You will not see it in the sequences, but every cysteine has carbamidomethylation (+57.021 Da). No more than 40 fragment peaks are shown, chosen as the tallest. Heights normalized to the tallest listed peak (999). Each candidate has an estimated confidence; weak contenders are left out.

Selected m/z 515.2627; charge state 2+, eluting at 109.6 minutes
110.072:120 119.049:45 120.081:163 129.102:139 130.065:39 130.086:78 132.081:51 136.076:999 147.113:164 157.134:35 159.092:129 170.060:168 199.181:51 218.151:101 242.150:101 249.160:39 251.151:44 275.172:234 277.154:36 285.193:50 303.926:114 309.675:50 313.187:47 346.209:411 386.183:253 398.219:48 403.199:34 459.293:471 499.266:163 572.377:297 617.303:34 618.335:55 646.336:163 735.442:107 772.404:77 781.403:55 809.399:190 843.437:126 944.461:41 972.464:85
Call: WALW[+31.9898]FFK - unlikely, 35%
Fragment ions: 120.081 imm(F) | 129.102 y1-H2O | 130.086 y1-NH3 | 147.113 y1 | 159.092 imm(W) | 277.154 y2-NH3 | 772.404 y5 | 843.437 y6

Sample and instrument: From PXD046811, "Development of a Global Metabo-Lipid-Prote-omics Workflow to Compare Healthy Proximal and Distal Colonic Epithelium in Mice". The specimen is from Mus musculus. MTBE/MeOH/NH4Cl extraction; protein pellet lysed in urea, reduced, alkylated, trypsin digested, C18 desalted; nanoLC Q Exactive HF-X, DDA, positive mode. Recorded for this sample: genotype: wild type; health: healthy. Protein digestion was performed with trypsin. Instrument: Q Exactive HF-X, HCD.